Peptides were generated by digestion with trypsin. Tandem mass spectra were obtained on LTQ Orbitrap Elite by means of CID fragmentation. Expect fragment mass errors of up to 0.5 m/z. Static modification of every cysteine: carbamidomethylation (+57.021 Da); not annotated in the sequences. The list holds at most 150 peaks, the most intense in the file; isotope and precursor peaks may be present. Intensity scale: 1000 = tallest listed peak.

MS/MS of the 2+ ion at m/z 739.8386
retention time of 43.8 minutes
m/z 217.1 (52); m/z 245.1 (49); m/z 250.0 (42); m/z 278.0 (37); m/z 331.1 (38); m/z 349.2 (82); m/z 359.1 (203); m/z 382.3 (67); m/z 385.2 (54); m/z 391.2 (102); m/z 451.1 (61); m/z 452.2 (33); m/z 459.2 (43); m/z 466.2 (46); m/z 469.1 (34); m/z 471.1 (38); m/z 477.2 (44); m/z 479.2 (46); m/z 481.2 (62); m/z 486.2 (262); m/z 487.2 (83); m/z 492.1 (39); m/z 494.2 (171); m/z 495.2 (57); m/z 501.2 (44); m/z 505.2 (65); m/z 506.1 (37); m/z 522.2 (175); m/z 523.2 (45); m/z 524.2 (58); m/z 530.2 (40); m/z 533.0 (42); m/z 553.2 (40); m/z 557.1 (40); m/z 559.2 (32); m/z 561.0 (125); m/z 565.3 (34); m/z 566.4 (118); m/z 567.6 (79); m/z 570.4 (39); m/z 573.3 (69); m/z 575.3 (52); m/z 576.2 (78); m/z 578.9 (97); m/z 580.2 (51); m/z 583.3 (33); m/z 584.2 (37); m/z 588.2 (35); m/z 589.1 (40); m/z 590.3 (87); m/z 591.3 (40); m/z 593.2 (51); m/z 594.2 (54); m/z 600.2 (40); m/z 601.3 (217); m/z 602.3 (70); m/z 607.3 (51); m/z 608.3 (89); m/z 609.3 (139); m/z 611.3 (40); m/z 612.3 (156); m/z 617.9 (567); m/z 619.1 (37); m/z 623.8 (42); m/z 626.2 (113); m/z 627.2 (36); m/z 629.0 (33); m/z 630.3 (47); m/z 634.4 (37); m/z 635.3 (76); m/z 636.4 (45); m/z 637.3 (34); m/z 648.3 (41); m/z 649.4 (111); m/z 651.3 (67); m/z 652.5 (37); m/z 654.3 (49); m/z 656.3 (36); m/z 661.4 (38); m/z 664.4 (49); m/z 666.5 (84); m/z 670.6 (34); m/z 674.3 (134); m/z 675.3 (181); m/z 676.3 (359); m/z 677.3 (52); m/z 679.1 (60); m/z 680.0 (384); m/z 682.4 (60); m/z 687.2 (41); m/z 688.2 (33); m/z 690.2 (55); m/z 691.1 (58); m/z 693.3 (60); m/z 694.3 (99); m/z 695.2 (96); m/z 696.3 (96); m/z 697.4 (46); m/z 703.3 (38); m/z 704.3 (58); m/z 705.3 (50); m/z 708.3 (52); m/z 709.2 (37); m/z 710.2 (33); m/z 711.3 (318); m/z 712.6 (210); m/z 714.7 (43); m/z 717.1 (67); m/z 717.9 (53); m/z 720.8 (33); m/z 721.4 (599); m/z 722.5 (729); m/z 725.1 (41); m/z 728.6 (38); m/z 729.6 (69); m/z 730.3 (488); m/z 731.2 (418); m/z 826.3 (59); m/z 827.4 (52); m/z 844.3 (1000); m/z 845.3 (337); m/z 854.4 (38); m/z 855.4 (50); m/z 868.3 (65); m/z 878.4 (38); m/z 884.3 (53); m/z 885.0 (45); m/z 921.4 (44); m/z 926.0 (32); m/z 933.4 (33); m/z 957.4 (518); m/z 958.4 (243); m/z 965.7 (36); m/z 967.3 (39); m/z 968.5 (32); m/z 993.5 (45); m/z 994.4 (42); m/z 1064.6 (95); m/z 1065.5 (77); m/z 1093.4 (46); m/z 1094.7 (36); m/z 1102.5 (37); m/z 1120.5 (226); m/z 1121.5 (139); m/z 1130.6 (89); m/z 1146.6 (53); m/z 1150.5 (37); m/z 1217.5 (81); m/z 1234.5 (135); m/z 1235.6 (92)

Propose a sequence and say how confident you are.
MLNYINEDHSSR
Conf.: 0.99

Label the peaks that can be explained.
217.1 is a2+, 349.2 is y3+, 359.1 is b3+, 469.1 is y4-NH3+, 486.2 is y4+, 487.2 is y4+ 13C, 494.2 is a4+, 505.2 is b4-NH3+, 522.2 is b4+, 523.2 is b4+ 13C, 561.0 is y9++, 583.3 is y5-H2O+, 584.2 is y5-NH3+, 601.3 is y5+, 602.3 is y5+ 13C, 607.3 is a5+, 617.9 is y10++, 635.3 is b5+, 674.3 is y11++, 730.3 is y6+, 826.3 is y7-H2O+, 844.3 is y7+, 845.3 is y7+ 13C, 878.4 is b7+, 957.4 is y8+, 958.4 is y8+ 13C, 1120.5 is y9+, 1121.5 is y9+ 13C, 1130.6 is b9+, 1217.5 is b10+, 1234.5 is y10+, 1235.6 is y10+ 13C

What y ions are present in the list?
y3, y4, y5, y6, y7, y8, y9, y10 and y11.